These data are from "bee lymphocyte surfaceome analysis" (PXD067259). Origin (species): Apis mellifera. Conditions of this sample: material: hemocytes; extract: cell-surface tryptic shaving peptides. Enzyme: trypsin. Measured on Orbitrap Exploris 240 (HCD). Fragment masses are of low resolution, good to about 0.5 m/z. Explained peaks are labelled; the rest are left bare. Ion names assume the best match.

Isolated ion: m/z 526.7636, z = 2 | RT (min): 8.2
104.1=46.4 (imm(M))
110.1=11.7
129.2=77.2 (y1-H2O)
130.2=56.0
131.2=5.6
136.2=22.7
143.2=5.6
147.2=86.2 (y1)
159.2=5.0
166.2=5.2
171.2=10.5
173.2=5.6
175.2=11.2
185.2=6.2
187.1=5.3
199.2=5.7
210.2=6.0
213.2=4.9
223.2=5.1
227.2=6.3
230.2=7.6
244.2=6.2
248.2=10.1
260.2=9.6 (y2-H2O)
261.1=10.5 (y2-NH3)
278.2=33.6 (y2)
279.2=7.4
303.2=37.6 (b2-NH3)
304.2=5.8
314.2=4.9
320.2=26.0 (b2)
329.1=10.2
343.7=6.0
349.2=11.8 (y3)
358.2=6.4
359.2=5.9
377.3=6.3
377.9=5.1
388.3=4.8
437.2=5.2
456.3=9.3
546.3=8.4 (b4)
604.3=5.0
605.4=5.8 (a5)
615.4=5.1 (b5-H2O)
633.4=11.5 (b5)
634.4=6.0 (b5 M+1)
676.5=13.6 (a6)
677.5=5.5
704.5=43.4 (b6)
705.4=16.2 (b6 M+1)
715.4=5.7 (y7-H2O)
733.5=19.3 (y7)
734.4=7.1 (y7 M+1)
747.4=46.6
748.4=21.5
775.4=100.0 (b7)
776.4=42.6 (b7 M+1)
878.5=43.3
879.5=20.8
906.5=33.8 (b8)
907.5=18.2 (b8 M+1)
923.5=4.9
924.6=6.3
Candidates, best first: {"YRPESAAMK": 0.99}
Mods: none
Molecular formula: C45H73N13O14S
Calculated mass: 1051.5121 Da
Cleavages seen: 6 of 8
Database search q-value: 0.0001
Protein's organism: Apis mellifera